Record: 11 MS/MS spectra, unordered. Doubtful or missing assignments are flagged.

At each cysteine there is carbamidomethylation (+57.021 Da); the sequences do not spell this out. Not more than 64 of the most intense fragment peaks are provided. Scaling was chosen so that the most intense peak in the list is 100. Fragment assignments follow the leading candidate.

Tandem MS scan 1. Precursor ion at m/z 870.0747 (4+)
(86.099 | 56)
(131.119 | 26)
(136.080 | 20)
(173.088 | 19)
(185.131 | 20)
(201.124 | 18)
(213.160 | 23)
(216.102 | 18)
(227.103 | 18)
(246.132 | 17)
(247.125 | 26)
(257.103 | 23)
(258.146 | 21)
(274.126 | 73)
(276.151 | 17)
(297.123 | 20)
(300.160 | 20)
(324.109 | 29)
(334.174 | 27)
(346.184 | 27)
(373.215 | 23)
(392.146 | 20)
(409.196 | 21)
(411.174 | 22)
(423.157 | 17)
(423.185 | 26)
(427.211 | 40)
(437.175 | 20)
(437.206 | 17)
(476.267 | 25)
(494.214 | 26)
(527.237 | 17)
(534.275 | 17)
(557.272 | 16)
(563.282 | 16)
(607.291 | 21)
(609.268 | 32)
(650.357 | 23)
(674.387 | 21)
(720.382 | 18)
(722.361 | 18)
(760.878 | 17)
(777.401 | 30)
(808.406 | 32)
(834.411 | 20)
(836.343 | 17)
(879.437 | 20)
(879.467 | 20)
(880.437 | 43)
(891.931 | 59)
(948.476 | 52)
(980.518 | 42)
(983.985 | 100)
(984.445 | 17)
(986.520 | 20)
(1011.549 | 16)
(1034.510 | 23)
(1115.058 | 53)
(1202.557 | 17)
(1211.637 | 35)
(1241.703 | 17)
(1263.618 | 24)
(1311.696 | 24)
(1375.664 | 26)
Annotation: none made
Leading candidate: unassigned
Measured neutral mass: 3476.270 Da

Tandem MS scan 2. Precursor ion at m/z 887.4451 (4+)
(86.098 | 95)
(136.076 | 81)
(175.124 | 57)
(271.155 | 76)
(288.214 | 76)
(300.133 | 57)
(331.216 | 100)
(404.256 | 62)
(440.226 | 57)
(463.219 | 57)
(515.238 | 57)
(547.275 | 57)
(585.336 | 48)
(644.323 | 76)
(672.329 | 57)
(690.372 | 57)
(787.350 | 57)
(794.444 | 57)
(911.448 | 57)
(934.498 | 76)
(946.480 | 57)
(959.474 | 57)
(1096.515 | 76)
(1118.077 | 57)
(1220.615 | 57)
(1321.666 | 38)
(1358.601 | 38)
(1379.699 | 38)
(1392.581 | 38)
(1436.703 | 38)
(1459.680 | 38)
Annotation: none made
Leading candidate: not identified
Measured neutral mass: 3545.751 Da

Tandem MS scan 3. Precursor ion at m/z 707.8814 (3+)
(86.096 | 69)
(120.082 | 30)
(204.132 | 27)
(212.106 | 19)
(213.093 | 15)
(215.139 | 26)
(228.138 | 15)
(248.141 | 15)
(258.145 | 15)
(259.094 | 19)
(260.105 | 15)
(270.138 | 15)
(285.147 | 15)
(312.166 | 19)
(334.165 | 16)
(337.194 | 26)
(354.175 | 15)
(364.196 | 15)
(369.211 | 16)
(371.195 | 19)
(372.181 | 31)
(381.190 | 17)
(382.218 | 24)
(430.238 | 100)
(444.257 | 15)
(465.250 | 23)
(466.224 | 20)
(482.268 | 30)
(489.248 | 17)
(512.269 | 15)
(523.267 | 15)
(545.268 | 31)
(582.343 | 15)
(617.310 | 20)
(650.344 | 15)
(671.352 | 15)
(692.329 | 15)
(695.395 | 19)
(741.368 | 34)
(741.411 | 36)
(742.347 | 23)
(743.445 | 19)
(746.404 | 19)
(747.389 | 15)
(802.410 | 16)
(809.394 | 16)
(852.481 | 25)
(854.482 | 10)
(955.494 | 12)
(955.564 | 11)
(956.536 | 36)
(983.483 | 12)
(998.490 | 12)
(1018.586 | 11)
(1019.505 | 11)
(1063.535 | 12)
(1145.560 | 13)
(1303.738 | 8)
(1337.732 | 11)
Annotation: none made
Leading candidate: no confident match
Measured neutral mass: 2120.622 Da

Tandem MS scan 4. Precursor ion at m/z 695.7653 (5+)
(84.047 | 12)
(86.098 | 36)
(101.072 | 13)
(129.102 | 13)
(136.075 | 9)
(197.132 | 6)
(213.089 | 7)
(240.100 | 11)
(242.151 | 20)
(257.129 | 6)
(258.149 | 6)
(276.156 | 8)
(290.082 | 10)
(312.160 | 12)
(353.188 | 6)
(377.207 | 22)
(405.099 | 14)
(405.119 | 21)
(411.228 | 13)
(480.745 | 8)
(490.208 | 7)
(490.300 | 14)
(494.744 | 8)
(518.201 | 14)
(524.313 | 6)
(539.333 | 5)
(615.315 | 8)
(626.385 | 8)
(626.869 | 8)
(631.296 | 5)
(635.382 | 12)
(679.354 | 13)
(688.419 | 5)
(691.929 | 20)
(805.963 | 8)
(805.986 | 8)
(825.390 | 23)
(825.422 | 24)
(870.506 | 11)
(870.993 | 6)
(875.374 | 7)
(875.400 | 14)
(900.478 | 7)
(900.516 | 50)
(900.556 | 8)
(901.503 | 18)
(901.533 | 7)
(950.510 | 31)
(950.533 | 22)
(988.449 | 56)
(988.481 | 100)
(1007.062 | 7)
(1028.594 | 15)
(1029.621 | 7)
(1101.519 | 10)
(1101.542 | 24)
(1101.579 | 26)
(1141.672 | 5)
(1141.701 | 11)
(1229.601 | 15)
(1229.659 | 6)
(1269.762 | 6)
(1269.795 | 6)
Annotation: none made
Leading candidate: unknown
Measured neutral mass: 3473.790 Da

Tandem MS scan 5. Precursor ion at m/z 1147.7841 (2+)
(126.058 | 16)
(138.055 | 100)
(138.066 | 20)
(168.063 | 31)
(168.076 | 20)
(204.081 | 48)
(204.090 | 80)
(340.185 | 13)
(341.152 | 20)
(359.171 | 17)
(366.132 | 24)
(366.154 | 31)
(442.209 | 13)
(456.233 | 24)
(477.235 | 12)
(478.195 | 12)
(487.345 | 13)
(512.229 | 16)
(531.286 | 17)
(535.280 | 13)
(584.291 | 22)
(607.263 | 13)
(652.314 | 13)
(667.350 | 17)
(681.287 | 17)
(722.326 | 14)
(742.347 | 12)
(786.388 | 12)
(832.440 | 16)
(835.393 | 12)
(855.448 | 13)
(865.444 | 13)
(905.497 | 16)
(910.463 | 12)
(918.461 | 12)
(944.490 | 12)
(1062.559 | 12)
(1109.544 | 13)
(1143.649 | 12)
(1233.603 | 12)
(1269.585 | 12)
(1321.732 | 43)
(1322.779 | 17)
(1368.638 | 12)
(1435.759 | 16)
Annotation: none made
Leading candidate: no reliable match
Measured neutral mass: 2293.554 Da

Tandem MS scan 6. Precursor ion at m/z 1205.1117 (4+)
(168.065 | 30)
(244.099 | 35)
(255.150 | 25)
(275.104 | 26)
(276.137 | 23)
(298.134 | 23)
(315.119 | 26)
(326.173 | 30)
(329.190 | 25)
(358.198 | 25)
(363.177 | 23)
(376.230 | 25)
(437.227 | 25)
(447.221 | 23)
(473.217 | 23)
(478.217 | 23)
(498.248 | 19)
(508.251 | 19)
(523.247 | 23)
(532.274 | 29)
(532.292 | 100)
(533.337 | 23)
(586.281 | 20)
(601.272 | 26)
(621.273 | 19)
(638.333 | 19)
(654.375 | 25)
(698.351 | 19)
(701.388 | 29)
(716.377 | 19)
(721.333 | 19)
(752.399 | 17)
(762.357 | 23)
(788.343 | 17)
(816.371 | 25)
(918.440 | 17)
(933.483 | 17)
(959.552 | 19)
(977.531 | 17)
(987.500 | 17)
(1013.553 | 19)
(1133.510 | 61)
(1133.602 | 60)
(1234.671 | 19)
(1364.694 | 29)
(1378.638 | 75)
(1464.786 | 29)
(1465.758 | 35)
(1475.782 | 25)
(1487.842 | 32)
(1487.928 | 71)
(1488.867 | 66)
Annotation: none made
Leading candidate: no reliable match
Measured neutral mass: 4816.418 Da

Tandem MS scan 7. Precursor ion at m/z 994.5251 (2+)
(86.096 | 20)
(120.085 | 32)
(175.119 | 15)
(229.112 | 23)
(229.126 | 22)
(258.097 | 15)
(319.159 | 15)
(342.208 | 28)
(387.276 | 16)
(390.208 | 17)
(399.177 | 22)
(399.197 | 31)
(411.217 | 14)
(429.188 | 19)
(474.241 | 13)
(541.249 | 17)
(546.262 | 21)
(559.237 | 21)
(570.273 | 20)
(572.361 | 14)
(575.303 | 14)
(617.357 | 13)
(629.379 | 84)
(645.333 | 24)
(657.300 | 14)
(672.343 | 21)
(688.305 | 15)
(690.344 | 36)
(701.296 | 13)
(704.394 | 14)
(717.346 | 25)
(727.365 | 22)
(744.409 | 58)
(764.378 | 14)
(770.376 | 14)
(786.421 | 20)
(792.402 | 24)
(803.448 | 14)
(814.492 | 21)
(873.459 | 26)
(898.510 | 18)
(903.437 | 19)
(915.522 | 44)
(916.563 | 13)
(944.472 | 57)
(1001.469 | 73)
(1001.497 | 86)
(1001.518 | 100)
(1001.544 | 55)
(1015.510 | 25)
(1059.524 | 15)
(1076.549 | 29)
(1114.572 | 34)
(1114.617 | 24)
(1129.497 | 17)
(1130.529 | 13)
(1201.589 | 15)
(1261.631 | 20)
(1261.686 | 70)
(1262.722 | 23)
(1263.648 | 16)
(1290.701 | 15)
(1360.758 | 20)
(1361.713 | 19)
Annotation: none made
Leading candidate: unknown
Measured neutral mass: 1987.036 Da

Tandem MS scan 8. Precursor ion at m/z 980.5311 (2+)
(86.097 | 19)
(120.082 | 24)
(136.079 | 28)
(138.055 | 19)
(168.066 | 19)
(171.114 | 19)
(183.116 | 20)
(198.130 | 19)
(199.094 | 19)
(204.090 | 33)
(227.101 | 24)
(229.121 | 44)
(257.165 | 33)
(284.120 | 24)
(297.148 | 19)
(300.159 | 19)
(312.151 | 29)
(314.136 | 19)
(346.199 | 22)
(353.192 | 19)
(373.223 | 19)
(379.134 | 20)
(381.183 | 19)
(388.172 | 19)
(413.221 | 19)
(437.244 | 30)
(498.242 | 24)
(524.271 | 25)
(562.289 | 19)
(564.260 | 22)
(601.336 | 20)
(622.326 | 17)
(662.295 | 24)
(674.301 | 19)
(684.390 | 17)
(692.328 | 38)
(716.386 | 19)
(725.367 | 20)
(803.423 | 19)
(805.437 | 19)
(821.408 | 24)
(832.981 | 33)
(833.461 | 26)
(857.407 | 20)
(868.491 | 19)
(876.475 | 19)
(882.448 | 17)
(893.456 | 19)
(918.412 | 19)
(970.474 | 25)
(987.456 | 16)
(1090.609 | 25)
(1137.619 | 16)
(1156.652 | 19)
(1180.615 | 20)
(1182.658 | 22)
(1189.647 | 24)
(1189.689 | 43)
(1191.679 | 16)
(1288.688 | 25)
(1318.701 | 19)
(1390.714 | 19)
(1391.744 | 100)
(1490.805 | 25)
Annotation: none made
Leading candidate: no confident match
Measured neutral mass: 1959.048 Da

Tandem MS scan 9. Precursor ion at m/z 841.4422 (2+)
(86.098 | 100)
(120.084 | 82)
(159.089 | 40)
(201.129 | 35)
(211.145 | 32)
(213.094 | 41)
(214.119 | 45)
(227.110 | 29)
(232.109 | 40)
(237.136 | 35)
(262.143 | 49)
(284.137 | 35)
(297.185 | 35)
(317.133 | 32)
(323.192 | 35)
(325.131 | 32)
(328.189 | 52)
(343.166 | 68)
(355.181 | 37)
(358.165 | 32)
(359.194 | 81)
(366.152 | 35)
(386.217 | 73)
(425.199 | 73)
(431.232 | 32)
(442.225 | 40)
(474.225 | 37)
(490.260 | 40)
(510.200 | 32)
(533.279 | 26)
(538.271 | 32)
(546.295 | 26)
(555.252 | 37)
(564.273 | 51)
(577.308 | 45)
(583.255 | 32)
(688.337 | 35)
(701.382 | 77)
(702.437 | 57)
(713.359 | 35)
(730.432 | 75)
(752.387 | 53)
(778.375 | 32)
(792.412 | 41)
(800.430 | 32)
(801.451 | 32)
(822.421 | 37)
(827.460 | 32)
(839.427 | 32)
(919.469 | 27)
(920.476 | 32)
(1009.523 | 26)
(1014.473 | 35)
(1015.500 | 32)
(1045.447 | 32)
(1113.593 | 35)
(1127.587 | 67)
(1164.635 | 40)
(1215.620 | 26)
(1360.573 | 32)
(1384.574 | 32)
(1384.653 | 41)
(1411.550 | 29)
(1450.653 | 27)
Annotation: 86.098 [imm L/I], 120.084 [imm F], 425.199 [b4-NH3+], 343.166 [b3+], 1127.587 [y9+], 214.119 [b2+], 442.225 [b4+], 490.260 [y4+], 1014.473 [y8+]
Leading candidate: NVEVLIYVFDVESR (55%)
Measured neutral mass: 1680.870 Da

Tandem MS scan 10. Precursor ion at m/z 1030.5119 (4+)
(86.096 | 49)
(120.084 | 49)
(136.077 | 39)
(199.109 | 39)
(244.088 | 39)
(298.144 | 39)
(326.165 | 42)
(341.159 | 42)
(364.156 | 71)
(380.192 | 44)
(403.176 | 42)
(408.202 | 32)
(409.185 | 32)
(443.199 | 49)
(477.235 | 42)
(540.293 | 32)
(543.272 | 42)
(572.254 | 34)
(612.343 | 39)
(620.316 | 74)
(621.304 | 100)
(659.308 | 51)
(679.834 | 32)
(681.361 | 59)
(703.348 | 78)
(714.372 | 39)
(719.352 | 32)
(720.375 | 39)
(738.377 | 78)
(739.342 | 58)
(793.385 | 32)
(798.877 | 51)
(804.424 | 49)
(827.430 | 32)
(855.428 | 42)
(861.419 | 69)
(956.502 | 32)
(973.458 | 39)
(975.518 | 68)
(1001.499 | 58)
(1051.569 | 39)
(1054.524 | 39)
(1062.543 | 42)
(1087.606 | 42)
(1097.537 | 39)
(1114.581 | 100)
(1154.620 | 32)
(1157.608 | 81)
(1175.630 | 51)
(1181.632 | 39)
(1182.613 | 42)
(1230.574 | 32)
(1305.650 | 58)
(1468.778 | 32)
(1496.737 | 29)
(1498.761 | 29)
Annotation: none made
Leading candidate: no confident match
Measured neutral mass: 4118.018 Da

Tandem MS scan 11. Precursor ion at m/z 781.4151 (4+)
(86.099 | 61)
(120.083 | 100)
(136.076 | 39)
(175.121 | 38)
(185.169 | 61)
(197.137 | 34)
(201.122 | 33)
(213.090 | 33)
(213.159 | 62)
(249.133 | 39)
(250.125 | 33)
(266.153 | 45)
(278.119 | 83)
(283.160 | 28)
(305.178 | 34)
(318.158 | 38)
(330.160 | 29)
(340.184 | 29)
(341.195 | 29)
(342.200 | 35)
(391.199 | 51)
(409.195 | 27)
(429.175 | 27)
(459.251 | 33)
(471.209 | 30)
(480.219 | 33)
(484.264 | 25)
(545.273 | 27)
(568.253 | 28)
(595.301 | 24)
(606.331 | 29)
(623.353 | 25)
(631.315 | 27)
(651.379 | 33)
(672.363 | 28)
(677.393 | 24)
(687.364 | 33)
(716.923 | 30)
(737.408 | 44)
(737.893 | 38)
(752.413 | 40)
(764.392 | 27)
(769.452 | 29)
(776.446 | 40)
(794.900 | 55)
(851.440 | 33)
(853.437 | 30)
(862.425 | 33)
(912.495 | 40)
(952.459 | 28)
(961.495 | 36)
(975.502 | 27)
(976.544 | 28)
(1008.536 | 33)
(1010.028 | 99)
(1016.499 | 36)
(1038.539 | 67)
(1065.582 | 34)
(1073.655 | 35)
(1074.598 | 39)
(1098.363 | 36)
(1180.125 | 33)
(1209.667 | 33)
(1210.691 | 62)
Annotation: 120.083 [imm F], 1010.028 [y17++], 278.119 [b2+], 1038.539 [y18++], 86.099 [imm L/I], 794.900 [y13++], 391.199 [b3+], 136.076 [imm Y], 175.121 [y1+], 1016.499 [y8+], 961.495 [y16++], 1180.125 [y21++], 250.125 [a2+], 851.440 [y14++], 952.459 [y16-H2O++]
Leading candidate: YNLIFIPSVGPGYIDTSIRPWNTQNTR (90%)
Modified residues: none
Precursor mass error: +10.5 ppm
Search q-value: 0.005
Measured neutral mass: 3121.631 Da

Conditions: Sample: Homo sapiens. Protease: trypsin. Acquired on TripleTOF 5600.